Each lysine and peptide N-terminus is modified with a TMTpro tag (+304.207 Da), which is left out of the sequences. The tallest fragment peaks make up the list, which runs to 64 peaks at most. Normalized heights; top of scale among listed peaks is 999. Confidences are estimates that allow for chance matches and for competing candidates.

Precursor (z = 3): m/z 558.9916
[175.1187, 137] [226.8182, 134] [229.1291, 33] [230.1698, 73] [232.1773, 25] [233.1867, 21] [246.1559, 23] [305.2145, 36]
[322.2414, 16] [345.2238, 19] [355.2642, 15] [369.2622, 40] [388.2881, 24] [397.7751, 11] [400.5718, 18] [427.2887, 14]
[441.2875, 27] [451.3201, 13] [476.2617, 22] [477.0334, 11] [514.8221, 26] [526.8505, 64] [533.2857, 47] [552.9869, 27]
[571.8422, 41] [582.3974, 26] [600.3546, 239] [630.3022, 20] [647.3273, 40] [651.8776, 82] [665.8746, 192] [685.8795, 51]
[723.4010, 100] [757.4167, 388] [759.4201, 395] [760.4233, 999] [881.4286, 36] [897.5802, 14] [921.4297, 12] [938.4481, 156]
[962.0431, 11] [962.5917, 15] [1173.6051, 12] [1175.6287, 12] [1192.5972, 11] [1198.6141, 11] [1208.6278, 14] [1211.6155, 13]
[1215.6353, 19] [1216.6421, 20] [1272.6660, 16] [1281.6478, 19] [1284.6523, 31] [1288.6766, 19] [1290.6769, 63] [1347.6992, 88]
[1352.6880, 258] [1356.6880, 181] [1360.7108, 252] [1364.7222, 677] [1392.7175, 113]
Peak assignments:
- y1, 175.1187
- y2, 246.1559
- y3, 345.2238
- y4, 476.2617
- y5, 533.2857
- y6, 647.3273
- y8, 881.4286
- y9, 938.4481
- b1++, 369.2622
- b2++, 397.7751
- b3++, 441.2875
- b4++, 514.8221
- b5++, 571.8422
- b6++, 600.3546
- b7++, 665.8746
- y2-NH3, 229.1291
- y6-NH3, 630.3022
- y9-NH3, 921.4297
- p-H2O+++, 552.9869
- whole tag, 305.2145
Proposed peptide: KGSFNGMVAR 99%
Chemical formula: C61[13C]14H125N17[15N]4O19S
Theoretical neutral mass: 1673.9532 Da
Precursor mass error: -0.2 ppm
Cleavages seen: 9 of 9
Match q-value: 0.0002
Measured neutral mass: 1673.953 Da
Residues the ladder does not order: none

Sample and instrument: The proteins were cleaved with trypsin. Spectra were acquired on Orbitrap Fusion Lumos.